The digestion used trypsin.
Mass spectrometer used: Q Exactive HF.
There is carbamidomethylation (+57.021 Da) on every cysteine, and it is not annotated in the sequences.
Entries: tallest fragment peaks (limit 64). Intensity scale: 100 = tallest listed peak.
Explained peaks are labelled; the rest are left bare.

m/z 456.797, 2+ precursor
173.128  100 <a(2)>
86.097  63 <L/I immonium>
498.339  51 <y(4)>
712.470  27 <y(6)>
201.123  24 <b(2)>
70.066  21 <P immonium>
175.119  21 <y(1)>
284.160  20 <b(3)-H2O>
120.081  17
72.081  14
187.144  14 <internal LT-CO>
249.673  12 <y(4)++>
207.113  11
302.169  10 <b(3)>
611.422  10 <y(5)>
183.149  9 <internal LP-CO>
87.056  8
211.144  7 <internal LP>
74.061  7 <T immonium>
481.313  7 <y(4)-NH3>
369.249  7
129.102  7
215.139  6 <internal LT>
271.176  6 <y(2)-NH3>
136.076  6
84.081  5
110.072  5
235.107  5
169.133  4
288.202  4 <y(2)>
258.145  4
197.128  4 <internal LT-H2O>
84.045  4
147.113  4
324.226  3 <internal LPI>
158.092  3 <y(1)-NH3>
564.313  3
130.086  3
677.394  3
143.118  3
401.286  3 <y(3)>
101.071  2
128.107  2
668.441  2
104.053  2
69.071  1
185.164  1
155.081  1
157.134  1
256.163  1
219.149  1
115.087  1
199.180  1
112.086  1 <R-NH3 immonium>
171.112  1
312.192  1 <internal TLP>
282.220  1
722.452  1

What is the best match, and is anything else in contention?
SLTLPILR, 0.99

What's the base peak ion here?
m/z 173.128 is labelled a(2), which refers to the first 2 residues (SL), charge 1+, minus CO.

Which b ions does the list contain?
b2 and b3.

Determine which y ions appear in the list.
y1, y2, y3, y4, y5 and y6.